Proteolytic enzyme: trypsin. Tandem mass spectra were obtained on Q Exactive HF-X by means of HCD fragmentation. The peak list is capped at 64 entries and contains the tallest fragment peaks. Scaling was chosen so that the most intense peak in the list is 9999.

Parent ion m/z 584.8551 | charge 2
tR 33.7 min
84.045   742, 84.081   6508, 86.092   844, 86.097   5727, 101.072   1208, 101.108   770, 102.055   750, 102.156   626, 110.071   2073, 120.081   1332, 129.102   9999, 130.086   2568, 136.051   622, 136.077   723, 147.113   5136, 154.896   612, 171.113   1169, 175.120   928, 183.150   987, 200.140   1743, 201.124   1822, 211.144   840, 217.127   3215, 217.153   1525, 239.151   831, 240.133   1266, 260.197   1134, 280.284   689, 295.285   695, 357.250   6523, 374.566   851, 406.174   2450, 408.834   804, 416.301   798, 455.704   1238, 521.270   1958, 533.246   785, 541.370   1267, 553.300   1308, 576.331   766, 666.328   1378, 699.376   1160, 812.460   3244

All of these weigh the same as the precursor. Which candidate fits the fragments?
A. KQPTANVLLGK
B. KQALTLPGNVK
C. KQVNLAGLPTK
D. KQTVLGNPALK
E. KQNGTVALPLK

Answer: E
b and y ion matches: 1 for A, 1 for B, 1 for C, 2 for D and 6 for E.

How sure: 99%
Matched peaks: 84.045 is immonium Q-17 | 84.081 is immonium K-17 | 86.097 is immonium L/I | 101.072 is immonium Q | 101.108 is a1 | 129.102 is y1-18 | 130.086 is y1-17 | 147.113 is y1 | 239.151 is b2-18 | 240.133 is b2-17 | 260.197 is y2 | 357.250 is y3 | 541.370 is y5 | 699.376 is b7 | 812.460 is b8